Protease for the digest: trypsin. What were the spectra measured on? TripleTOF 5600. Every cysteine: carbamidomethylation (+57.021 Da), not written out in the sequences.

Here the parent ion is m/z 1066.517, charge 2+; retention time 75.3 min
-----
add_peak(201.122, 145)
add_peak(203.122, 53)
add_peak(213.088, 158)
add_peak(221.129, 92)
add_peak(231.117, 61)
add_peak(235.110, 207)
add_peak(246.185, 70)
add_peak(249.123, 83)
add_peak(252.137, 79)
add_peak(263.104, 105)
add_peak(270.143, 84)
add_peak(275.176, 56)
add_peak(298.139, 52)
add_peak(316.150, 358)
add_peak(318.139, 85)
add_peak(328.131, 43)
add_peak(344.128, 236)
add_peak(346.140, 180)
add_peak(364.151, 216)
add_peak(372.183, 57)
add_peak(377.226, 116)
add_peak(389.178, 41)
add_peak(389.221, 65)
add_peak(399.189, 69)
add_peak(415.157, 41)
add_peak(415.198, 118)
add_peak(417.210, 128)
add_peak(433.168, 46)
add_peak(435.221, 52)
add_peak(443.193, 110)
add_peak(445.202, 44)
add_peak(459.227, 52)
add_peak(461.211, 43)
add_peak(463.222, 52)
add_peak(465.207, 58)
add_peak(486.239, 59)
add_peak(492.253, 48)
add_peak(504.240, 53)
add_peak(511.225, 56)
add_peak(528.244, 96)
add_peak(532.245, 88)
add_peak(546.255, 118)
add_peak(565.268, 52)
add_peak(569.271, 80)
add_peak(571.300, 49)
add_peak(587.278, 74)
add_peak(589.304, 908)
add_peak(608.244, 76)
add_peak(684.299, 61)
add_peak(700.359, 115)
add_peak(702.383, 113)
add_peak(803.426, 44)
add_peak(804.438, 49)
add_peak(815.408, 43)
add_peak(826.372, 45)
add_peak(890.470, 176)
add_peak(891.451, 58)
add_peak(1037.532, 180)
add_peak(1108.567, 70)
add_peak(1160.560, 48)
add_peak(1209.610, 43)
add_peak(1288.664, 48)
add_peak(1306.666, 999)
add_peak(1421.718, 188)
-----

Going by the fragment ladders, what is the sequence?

The 2+ precursor ion, m/z 1066.517, has neutral mass 2131.019 Da.

y series, C-terminal residue first, counted from water plus a proton (19.018):
y2 246.185: +227.167 = a gap that fits K + V (order open)
y3 377.226: +131.041 = M
y4 492.253: +115.027 = D
y5 589.304: +97.051 = P
y6 702.383: +113.079 = L/I
y7 803.426: +101.043 = T
y8 890.470: +87.044 = S
y9 1037.532: +147.062 = F
y10 1108.567: +71.035 = A
y11 1209.610: +101.043 = T
y12 1306.666: +97.056 = P
Delta (MH+ - last y): 825.36 = an open gap

Start at 1.007 (a proton) and follow the b series from the N-terminus:
b2 201.122: +200.115 = a gap that fits L/I + S, or T + V (order open)
b3 316.150: +115.028 = D
b4 463.222: +147.072 = F
b? 826.372: +363.150 = an open gap

These steps get as far as [200.115 Da]DF[363.150 Da]PTAFSTLPDM[227.167 Da], leaving the gaps open. Read L as L or I.

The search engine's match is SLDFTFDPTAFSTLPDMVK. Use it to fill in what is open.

The gap of 200.115 is SL, calculated 200.116.
The gap of 363.150 is TFD, calculated 363.143.
The gap of 227.167 is VK, calculated 227.163.
The whole peptide comes to 2131.018 Da, against 2131.019 measured.

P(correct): 0.99
Peak labels: 201.12 b2 | 203.12 int(MV-CO) | 213.09 int(DP) | 221.13 int(FT-CO) | 231.12 int(MV) | 235.11 int(FS) | 246.19 y2 | 249.12 int(FT) | 252.14 int(PTA-H2O) | 263.10 int(DF) | 270.14 int(PTA) | 298.14 b3-H2O | 316.15 b3 | 344.13 int(PDM) | 346.14 int(DFT-H2O) | 364.15 int(DFT) | 377.23 y3 | 435.22 a4 | 443.19 int(PDMV) | 445.20 b4-H2O | 463.22 b4 | 492.25 y4 | 546.26 b5-H2O | 571.30 y5-H2O | 589.30 y5 | 702.38 y6 | 803.43 y7 | 826.37 b7 | 890.47 y8 | 1037.53 y9 | 1108.57 y10 | 1209.61 y11 | 1288.66 y12-H2O | 1306.67 y12 | 1421.72 y13